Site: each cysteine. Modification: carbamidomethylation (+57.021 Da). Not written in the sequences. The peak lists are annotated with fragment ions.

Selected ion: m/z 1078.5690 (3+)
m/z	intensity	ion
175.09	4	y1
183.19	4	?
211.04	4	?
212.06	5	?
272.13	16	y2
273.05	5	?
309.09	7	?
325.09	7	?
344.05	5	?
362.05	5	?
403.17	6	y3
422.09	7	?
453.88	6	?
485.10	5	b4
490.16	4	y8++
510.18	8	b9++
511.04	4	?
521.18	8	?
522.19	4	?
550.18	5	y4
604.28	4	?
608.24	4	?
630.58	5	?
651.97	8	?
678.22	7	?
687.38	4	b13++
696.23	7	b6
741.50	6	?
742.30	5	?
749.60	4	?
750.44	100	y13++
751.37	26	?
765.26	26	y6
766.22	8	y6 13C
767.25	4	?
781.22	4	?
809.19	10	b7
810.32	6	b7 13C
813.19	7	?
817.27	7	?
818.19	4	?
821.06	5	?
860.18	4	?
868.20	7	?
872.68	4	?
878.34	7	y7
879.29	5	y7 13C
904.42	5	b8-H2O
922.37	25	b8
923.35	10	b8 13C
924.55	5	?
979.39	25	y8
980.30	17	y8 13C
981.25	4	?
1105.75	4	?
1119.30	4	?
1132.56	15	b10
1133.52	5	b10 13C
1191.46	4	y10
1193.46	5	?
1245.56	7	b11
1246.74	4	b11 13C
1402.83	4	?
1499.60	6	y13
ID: IFSHPNILPIIGACNSPPNLVTISQFMPR (almost certain, 99%)
Modifications: only the fixed ones
Calculated monoisotopic mass: 3232.6889 Da
Intensity explained: 62%
Bonds covered: 17 of 28
Source protein: Integrin-linked kinase (Ilk, Q9NHC7)
Position in protein: 243-271
Protein's organism: Drosophila melanogaster
Observed mass: 3232.685 Da
Order not shown by the fragments: I1-H4, P5-N6, G12-A13, C14-S16, P17-N19, L20-V21, S24-Q25

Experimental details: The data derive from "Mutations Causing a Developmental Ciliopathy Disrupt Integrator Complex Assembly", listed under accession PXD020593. Species in the dataset: Drosophila melanogaster and Homo sapiens. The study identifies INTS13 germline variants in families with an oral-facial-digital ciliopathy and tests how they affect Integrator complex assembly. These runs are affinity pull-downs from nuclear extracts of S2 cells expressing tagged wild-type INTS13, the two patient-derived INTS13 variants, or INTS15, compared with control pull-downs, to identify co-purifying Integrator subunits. The sample: strain: S2. The proteins had been digested by trypsin. These spectra were measured on Orbitrap Fusion. Fragments were measured at unit resolution, so match them within 0.5 m/z.